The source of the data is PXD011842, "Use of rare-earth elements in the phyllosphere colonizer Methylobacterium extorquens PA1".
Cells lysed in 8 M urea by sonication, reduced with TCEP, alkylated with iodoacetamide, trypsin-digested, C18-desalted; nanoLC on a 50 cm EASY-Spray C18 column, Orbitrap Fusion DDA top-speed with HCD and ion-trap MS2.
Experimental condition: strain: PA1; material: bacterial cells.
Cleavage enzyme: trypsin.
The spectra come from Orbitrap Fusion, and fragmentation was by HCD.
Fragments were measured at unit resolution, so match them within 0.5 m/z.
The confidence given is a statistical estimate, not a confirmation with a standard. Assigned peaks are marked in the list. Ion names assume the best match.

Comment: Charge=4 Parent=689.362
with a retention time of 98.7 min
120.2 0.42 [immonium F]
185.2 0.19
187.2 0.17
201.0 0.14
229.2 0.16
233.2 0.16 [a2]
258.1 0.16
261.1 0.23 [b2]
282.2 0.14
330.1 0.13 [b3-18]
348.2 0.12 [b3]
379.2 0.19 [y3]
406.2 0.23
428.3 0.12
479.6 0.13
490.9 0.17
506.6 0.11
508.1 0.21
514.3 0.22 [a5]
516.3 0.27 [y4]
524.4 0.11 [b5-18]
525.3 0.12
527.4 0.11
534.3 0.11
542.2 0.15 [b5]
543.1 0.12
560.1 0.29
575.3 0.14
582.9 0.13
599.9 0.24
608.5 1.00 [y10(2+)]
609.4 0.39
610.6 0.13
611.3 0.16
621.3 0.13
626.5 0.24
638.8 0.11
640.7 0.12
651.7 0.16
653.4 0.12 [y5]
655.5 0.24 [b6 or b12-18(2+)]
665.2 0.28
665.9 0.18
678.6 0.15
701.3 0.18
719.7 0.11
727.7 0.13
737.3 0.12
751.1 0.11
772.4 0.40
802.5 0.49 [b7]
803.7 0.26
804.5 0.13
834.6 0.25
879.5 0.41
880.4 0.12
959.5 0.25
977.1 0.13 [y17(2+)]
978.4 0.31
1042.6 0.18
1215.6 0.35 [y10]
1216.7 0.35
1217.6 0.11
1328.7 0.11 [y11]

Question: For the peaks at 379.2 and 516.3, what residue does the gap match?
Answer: Peak-to-peak difference 137.1; matches histidine (H), residue mass 137.1.

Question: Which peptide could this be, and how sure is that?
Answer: LFSPPLFPVTLDVLPC(+57.02)SFAHHGFR, high

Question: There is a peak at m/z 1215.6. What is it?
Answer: The ion y10 accounts for m/z 1215.6: the last 10 residues (PCSFAHHGFR), charge 1+.

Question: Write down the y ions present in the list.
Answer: y3, y4, y5, y10, y11 and y17.

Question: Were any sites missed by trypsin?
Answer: No, none.

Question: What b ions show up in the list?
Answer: b2, b3, b5 and b7.